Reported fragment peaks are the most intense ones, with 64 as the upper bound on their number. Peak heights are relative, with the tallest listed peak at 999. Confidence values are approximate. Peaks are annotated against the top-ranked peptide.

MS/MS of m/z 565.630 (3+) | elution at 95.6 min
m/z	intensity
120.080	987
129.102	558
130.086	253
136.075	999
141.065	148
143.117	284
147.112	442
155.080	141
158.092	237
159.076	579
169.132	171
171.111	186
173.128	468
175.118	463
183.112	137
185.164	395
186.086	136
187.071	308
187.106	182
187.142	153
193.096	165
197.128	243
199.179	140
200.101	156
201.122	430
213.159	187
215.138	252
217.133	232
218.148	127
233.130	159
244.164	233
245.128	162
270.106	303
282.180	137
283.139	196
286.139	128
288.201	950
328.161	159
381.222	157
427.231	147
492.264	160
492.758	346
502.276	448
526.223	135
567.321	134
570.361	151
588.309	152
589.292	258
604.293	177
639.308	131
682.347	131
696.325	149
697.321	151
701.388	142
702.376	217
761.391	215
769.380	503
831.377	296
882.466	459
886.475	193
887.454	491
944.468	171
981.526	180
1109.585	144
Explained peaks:
129.102  y_1-H2O
130.086  y_1-NH3
147.112  y_1
159.076  a_2
187.071  b_2
244.164  y_2
270.106  b_3-H2O
328.161  internal AQQ
381.222  y_3
427.231  internal VAQQ
567.321  y_5
682.347  y_6
696.325  b_7-H2O
769.380  y_7
882.466  y_8
981.526  y_9
1109.585  y_10
Sequences that fit:
- DATVAQQVLSDSVHPK: 0.99
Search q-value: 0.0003
Source protein: ELMO domain-containing protein 1 (Elmod1, Q3V1U8)
Location: 191-206
Taxon: Mus musculus
Order taken from the database: D1-A2, T3-Q6, S12-V13

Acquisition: The analysed material came from Mus musculus. The peptides result from digestion with trypsin. Fragment spectra were generated by HCD and measured on Q Exactive.